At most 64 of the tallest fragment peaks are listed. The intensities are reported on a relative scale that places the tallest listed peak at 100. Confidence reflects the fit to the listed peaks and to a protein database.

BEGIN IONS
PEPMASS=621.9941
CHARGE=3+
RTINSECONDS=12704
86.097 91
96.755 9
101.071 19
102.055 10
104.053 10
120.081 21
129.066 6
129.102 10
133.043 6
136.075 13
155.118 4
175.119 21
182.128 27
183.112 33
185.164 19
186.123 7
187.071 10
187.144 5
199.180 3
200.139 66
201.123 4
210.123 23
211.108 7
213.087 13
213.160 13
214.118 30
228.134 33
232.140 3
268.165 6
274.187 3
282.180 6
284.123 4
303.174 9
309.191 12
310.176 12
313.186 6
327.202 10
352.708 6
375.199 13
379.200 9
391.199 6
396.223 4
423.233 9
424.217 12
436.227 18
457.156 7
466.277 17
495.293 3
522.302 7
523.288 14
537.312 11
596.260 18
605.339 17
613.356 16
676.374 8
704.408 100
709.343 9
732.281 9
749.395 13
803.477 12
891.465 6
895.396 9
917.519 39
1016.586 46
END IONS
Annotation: 86.097 (imm. L/I), 175.119 (y(1)), 101.071 (imm. Q), 185.164 (a(2)), 605.339 (y(5)), 136.075 (imm. Y), 213.160 (b(2)), 102.055 (imm. E), 104.053 (imm. M), 303.174 (y(5)(2+)), 676.374 (y(6)), 891.465 (y(8)), 274.187 (y(2))
Candidate: IVLTAGAESMSQAPYAVR
Confidence: 0.90
PTMs: none; Chemical formula: C81H134N22O26S; Calculated mass: 1862.9560 Da; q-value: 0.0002; Source protein: 3-ketoacyl-CoA thiolase, mitochondrial (TRIADDRAFT_19473, B3RLS6); Residues: 113-130; Measured neutral mass: 1862.960 Da; Stretches of unproven order: I1-V2, L3-M10, S11-Q12, P14-A16
Looks chimeric with: QVVNVPSFVVR [z=2] - 228.134 (b(2)), 327.202 (b(3)), 704.408 (y(6)), 803.477 (y(7)), 917.519 (y(8)), 1016.586 (y(9))

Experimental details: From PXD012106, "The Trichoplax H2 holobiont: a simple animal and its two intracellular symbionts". Material from Trichoplax sp. H2 was analysed. Recorded for this sample: material: whole animals. Cleavage enzyme: trypsin. Mass spectrometer: Q Exactive. Fragmentation method: HCD.